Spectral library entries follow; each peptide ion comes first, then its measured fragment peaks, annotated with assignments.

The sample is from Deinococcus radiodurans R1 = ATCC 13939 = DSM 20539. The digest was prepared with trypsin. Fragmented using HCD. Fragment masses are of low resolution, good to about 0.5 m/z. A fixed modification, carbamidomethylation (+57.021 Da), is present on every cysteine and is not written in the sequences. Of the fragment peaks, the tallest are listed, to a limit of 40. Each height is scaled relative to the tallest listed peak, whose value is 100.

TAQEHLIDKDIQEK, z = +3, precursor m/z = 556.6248
> 145.1: 100 [a2]
> 147.2: 42 [y1]
> 159.1: 16
> 173.1: 43 [b2]
> 187.2: 18
> 240.1: 23
> 244.2: 25
> 251.2: 25
> 258.2: 19 [y2-18]
> 276.2: 24 [y2]
> 357.1: 18
> 381.3: 27
> 385.2: 16
> 399.2: 18
> 442.4: 30
> 446.3: 20
> 456.3: 90
> 458.1: 21
> 461.4: 19
> 517.4: 20 [y4]
> 521.1: 19
> 523.2: 22 [y13^3]
> 538.5: 23
> 539.3: 38 [a5]
> 547.6: 28
> 548.5: 24
> 576.5: 36 [b10^2]
> 599.5: 28
> 620.0: 38 [y10^2]
> 632.5: 35 [y5]
> 633.5: 24
> 667.4: 17
> 675.4: 20 [y11-18^2]
> 694.5: 20
> 739.8: 51
> 748.5: 30 [y12^2]
> 783.9: 33 [y13^2]
> 875.6: 36 [y7]
> 911.6: 22
> 988.7: 22 [y8]
Match confidence: almost certain, 99%

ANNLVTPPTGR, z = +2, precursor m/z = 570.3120
> 187.2: 14
> 200.3: 15
> 201.3: 16
> 226.2: 19
> 229.1: 18
> 273.3: 14
> 285.2: 17
> 299.1: 16
> 300.3: 26 [b3]
> 301.2: 15
> 317.2: 16
> 318.2: 22
> 370.2: 16
> 380.3: 14
> 406.1: 16
> 413.4: 20 [b4]
> 424.5: 21
> 430.5: 27
> 438.1: 31
> 467.4: 16
> 495.3: 15
> 510.5: 15
> 523.4: 24
> 527.4: 51 [y5]
> 528.4: 24 [y5 iso1]
> 530.2: 15
> 534.3: 16
> 552.3: 23
> 561.9: 22
> 579.3: 22
> 581.2: 27
> 584.3: 20
> 621.9: 19
> 627.5: 15
> 628.4: 100 [y6]
> 629.5: 21 [y6 iso1]
> 685.5: 17
> 724.8: 25
> 727.6: 79 [y7]
> 729.2: 36
Match confidence: almost certain, 99%